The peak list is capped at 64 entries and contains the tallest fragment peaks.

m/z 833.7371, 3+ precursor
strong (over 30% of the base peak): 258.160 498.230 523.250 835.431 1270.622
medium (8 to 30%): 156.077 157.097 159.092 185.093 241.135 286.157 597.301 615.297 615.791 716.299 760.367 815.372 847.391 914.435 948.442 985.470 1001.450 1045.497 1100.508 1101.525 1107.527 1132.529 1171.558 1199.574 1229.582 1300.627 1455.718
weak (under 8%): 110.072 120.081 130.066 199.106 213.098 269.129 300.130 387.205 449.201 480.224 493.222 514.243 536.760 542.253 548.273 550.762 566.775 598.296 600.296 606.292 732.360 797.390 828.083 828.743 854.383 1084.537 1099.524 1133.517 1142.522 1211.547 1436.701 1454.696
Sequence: WVTSGEGHFVVAPSPTSYVPTSGH [firm, 99%]
Elemental formula: C114H163N29O35; Calculated mass: 2498.1866 Da; Precursor error: +1.1 ppm; Matched intensity: 72%; Cleavages seen: 17 of 23; Specificity: one end was not made by the enzyme; Stretches of unproven order: W1-V2, S4-H8, P20-T21
Matched peaks:
ion	m/z
Imm-H	110.072
Imm-F	120.081
y(1)	156.077
internal-PS-CO	157.097
Imm-W	159.092
internal-PS	185.093
internal-PT	199.106
y(2)	213.098
a(2)	258.160
b(2)	286.157
y(3)	300.130
b(3)	387.205
internal-PTSY	449.201
y(5)-H2O	480.224
y(5)	498.230
y(10)-H2O^2	514.243
y(10)^2	523.250
internal-PTSYV	548.273
b(10)^2	550.762
y(11)^2	566.775
y(6)	597.301
b(11)^2	600.296
y(12)-H2O^2	606.292
y(12)^2	615.297
y(7)	760.367
y(8)	847.391
b(8)	854.383
y(9)	948.442
b(9)	1001.450
y(10)	1045.497
b(10)	1100.508
y(22)^2	1107.527
y(11)	1132.529
b(11)	1199.574
y(12)	1229.582
b(12)	1270.622
y(13)	1300.627
b(14)-H2O	1436.701
b(14)	1454.696

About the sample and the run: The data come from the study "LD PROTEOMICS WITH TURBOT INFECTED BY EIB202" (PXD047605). The sample was sourced from Scophthalmus maximus. Protein digestion was performed with trypsin. Instrument: Q Exactive HF, HCD.